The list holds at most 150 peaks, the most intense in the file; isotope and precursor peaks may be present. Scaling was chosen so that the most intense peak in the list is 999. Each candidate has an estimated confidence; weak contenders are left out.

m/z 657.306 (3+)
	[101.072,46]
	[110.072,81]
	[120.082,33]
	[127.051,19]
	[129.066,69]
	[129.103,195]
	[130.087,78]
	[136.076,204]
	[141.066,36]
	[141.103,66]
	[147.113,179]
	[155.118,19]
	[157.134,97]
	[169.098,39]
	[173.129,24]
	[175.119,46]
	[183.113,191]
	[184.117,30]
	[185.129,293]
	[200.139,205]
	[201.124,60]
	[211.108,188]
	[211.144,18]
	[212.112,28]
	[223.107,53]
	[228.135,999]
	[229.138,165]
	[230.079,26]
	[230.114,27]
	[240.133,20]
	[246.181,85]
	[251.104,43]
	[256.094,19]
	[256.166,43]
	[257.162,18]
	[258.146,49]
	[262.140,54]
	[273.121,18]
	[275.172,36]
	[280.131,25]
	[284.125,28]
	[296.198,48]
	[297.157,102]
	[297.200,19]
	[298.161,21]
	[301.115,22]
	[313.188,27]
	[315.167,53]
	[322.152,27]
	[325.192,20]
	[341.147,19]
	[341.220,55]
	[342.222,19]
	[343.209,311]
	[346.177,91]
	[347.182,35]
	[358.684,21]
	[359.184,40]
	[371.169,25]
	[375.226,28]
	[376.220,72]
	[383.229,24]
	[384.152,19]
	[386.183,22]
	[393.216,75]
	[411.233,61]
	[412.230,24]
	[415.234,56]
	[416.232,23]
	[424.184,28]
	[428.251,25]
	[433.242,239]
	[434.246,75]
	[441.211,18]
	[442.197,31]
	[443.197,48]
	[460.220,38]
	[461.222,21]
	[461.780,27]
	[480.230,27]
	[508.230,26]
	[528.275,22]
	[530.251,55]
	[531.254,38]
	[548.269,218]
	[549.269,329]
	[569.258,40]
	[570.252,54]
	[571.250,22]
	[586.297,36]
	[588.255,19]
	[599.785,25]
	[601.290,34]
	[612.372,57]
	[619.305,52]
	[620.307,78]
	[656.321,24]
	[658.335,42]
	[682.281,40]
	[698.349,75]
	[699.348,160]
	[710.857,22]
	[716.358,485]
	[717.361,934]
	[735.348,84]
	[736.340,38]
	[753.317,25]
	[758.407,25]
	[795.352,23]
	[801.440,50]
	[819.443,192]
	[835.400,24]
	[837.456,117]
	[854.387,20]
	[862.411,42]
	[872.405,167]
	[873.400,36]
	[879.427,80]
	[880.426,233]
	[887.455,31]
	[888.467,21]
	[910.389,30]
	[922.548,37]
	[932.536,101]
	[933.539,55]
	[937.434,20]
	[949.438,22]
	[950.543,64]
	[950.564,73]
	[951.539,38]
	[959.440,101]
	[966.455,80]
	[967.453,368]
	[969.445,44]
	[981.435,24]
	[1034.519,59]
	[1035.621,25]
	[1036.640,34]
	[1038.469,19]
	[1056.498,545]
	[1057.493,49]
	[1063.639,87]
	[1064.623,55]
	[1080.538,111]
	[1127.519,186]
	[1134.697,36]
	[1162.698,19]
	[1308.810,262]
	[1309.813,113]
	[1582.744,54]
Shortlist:
1. AGGDSYTFHFEATKDPAR (confidence 90%)
Calculated mass: 1968.8966 Da; Backbone bonds with an ion: 9 of 17; Species: Candida albicans
Fragment annotation: {"101.072": "a2", "110.072": "imm(H)", "120.082": "imm(F)", "129.066": "b2", "136.076": "imm(Y)", "175.119": "y1", "273.121": "a4", "301.115": "b4", "343.209": "y3", "441.211": "y4-NH3", "586.297": "y10(2+)", "758.407": "y7", "835.400": "y14(2+)", "887.455": "y8", "1034.519": "y9", "1582.744": "y13"}

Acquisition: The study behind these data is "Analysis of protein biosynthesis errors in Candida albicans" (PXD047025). The sample analysed here came from Candida albicans. Recorded for this sample: strain: T0; genotype: wild type; material: cells; medium: YPD; time: exponential phase (OD 1.0-1.5). Protease: trypsin. Mass spectrometer: Q Exactive.